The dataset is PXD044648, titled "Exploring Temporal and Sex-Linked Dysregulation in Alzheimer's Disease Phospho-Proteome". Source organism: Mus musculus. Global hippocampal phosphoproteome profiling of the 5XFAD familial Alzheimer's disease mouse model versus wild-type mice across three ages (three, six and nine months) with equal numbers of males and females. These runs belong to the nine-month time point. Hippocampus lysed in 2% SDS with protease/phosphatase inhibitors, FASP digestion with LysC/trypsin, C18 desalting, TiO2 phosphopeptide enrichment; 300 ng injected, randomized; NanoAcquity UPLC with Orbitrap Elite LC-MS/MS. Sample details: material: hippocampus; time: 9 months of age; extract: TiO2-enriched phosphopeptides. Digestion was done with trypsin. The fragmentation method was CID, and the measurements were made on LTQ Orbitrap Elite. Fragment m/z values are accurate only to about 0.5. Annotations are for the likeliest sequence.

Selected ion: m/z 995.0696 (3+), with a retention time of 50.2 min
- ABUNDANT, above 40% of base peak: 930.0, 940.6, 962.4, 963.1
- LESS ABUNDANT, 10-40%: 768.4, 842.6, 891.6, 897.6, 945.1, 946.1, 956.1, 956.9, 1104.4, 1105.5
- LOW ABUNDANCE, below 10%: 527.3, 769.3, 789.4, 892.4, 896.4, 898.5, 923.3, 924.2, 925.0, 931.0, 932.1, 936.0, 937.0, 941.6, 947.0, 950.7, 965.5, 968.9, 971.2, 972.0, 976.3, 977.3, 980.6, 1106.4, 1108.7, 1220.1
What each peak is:
y(8): 768.4
y(9) +E: 897.6
y(17)²⁺: 940.6
b(9): 1104.4
y(10)-NH3: 977.3
y(17)-H3PO4²⁺ or y(16)²⁺: 891.6
p-H3PO4³⁺: 962.4
y(8)+i: 769.3
y(9)+i: 898.5
b(9)+i: 1105.5
Sequences that fit:
1) RLDC[Carbamidomethyl]EDVTDPSTEHS[Phospho]S[Phospho]PEGPSPGPTR | 30%
2) RLDC[Carbamidomethyl]EDVTDPS[Phospho]TEHSS[Phospho]PEGPSPGPTR | 25%
3) RLDC[Carbamidomethyl]EDVTDPST[Phospho]EHSS[Phospho]PEGPSPGPTR | 15%
4) RLDC[Carbamidomethyl]EDVTDPS[Phospho]TEHS[Phospho]SPEGPSPGPTR | 10%
5) anything else | 20%
The site of the modification is ambiguous.
Neutral mass: 2982.187 Da